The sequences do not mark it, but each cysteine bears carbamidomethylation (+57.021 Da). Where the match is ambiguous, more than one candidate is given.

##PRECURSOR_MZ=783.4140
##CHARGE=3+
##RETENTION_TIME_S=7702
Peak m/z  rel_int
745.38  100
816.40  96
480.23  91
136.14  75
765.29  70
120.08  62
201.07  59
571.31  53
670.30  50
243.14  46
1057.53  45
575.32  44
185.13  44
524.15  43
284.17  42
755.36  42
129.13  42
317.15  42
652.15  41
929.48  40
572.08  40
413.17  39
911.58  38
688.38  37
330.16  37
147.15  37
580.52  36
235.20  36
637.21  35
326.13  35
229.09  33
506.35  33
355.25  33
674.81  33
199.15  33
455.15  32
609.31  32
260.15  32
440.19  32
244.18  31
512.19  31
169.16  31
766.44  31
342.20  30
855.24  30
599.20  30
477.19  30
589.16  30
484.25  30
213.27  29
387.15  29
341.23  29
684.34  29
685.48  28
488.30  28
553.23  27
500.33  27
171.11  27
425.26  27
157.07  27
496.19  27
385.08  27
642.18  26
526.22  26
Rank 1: VVMM[Oxidation]PLDASSLMGAIAGISELVK
Posterior probability: 0.80
Competing matches: VVM[Oxidation]MPLDASSLMGAIAGISELVK (prob. 0.10); VVMMPLDASSLM[Oxidation]GAIAGISELVK (prob. 0.05)
Observed mass: 2347.220 Da
Fragment assignments (best match): 147.15 is y1 | 171.11 is a2 | 199.15 is b2 | 330.16 is b3 | 341.23 is y3-H2O | 477.19 is b4 | 488.30 is y4 | 575.32 is y5 | 674.81 is b13 2+ | 688.38 is y6 | 745.38 is y7 | 816.40 is y8 | 929.48 is y9 | 1057.53 is y11

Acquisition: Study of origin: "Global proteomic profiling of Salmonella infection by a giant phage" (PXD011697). The sample under study is from Salmonella phage SPN3US. Sample conditions: material: cells; medium: M9CA medium with glucose. Digestion protease: trypsin. Recorded on Orbitrap Fusion Lumos. Fragment m/z values are accurate only to about 0.5.